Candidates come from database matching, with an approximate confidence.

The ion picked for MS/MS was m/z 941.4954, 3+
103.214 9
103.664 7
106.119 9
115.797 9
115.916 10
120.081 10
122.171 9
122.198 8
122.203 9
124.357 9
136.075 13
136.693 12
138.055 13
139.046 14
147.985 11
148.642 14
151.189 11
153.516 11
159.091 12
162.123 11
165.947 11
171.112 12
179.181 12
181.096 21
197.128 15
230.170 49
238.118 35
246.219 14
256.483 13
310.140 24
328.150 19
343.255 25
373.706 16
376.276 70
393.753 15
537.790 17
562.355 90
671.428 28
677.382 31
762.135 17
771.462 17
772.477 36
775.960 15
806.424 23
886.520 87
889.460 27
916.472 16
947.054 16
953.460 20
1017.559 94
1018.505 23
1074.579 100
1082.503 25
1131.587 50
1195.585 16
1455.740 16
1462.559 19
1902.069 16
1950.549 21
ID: (tmt)-ISQLTNMGPTELLIEM(ox)EDWK(tmt)
Chance of being right: 99%
Calculated mass: 2821.4647 Da
Share of listed intensity explained: 61%
Bond coverage: 13 of 19
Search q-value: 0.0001
Source protein: Fibrinogen beta chain (FGB, A0ABI7Z0Z5)
Species: Felis catus
Neutral mass: 2821.464 Da
Residues whose order the peaks leave open: S2-L4, P9-L13
Explained peaks:
159.091 imm(W)
230.170 cleaved tag
310.140 int(PTE-H2O)
328.150 int(PTE)
343.255 b1
376.276 y1
562.355 y2
671.428 b4
677.382 y3
772.477 b5
806.424 y4
886.520 b6
889.460 y5-CH4SO
953.460 y5
1017.559 b7
1018.505 y6-CH4SO
1074.579 b8
1082.503 y6
1131.587 y7-CH4SO
1195.585 y7

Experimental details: Organism of origin: Felis catus. The study profiles metabolic reprogramming in the kidneys of domestic cats with spontaneous chronic kidney disease, comparing healthy controls, early-stage (IRIS 1/2) and late-stage (IRIS 3/4) CKD. Renal cortex and medulla proteomes were measured with TMT 6-plex multiplexing, with pooled reference channels in every set, alongside serum metabolomics and tissue RNA-seq. Cleaved with trypsin. Tandem mass spectra were obtained on Orbitrap Fusion Lumos.